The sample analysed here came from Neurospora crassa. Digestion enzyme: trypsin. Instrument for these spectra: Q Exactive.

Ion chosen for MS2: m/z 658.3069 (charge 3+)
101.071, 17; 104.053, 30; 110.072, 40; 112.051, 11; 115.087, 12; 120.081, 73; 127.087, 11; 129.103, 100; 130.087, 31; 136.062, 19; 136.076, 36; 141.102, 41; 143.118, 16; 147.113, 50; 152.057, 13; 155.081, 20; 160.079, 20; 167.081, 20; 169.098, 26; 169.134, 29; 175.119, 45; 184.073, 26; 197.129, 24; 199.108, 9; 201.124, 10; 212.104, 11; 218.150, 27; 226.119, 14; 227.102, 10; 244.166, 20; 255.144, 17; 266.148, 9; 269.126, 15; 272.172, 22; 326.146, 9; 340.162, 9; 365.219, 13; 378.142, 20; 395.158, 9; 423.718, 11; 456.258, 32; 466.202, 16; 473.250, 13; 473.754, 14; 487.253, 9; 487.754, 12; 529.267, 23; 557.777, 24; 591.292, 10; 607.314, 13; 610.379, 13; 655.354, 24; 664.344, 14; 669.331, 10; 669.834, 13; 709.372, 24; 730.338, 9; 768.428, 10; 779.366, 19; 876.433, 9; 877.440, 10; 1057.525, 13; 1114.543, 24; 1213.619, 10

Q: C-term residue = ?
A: Lysine [K].

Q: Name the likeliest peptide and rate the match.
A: APGNGS(ph)PVVGPGGHGGVMFAK (confident)

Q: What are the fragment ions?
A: 129.103 (y1-H2O), 120.081 (Imm-F), 147.113 (y1), 141.102 (a2), 110.072 (Imm-H), 130.087 (y1-NH3), 104.053 (Imm-M), 169.134 (internal-PV-CO), 218.150 (y2), 169.098 (b2), 557.777 (y12 2+), 197.129 (internal-PV), 1114.543 (y12), 709.372 (y7), 529.267 (y11 2+), 155.081 (internal-PG), 466.202 (b6-H3PO4), 269.126 (internal-PGN), 226.119 (b3), 607.314 (y13 2+), 365.219 (y3), 1057.525 (y11), 212.104 (internal-GPG), 127.087 (internal-PG-CO), 423.718 (y8 2+), 201.124 (y2-NH3), 1213.619 (y13), 326.146 (internal-PGNG), 340.162 (b4)

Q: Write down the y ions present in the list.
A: y1, y2, y3, y7, y8, y11, y12 and y13.